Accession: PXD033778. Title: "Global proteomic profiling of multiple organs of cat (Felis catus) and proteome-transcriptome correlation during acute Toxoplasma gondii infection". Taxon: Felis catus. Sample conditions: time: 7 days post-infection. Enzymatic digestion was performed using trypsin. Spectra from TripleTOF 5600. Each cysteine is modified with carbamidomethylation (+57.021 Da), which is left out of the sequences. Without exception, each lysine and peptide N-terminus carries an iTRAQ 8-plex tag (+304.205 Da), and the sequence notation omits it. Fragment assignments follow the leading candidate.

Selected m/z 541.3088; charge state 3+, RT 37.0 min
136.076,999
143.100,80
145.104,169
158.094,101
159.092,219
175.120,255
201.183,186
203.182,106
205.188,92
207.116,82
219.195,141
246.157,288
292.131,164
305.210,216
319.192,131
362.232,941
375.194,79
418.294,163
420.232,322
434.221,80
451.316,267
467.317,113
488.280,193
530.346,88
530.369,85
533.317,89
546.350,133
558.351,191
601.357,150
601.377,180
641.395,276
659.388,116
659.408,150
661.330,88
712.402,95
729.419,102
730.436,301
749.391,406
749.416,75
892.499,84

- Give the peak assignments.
  136.076 → immonium Y
158.094 → y1-NH3
175.120 → y1
246.157 → y2
305.210 → tag ion
362.232 → b1
375.194 → y3
488.280 → y4
530.369 → a3
558.351 → b3
601.357 → y5
641.395 → b4-H2O
659.408 → b4
712.402 → y6-NH3
729.419 → y6
730.436 → b5
892.499 → y7

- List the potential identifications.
  * GPVTAYQLLEAR - confident

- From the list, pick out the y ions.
  y1, y2, y3, y4, y5, y6 and y7.

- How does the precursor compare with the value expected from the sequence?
  The calculated m/z equals 541.3120; accordingly, the error equals -5.9 ppm.

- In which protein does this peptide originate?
  Epiplakin 1 (EPPK1, A0ABI7VST6), residues 889 to 900.